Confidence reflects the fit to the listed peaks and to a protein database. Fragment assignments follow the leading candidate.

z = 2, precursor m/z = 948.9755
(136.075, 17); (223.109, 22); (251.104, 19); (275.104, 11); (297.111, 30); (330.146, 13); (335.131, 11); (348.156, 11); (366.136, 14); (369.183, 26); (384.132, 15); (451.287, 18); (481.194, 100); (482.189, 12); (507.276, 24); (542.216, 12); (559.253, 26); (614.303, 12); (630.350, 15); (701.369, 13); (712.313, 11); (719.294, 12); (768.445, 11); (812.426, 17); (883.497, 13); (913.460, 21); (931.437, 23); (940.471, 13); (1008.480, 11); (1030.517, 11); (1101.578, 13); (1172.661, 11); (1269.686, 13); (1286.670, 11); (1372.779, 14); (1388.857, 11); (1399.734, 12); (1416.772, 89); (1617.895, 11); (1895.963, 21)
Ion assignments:
297.111,y2
481.194,y4
1030.517,b9
1101.578,b10
1416.772,b13
366.136,y3-H2O
913.460,b8-H2O
1399.734,b13-NH3
940.471,parent-NH3²⁺
223.109,internal SY-CO
251.104,internal SY
330.146,internal PSY-H2O
348.156,internal PSY
559.253,internal PPSYN
136.075,immonium Y
Plausible peptides:
1. FPKPPSYNVATTLPSYD, 0.90
PTMs: none | Molecular formula: C89H129N19O27 | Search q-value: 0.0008 | Species: Homo sapiens | Residues whose order the peaks leave open: F1-V9, T11-L13, P14-S15, Y16-D17

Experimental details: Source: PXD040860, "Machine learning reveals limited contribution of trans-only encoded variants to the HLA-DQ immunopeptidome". Biological source: Homo sapiens. Conditions of this sample: run type: fraction series; strain: IHW09043; material: HLA-homozygous B lymphoblastoid cells; medium: RPMI with 15% fetal bovine serum and sodium pyruvate; extract: HLA-DQ-bound peptides (SPVL3 antibody affinity eluate); fraction: RP-HPLC fraction 22. The workflow contained no protease digestion step. Spectra from TripleTOF 5600.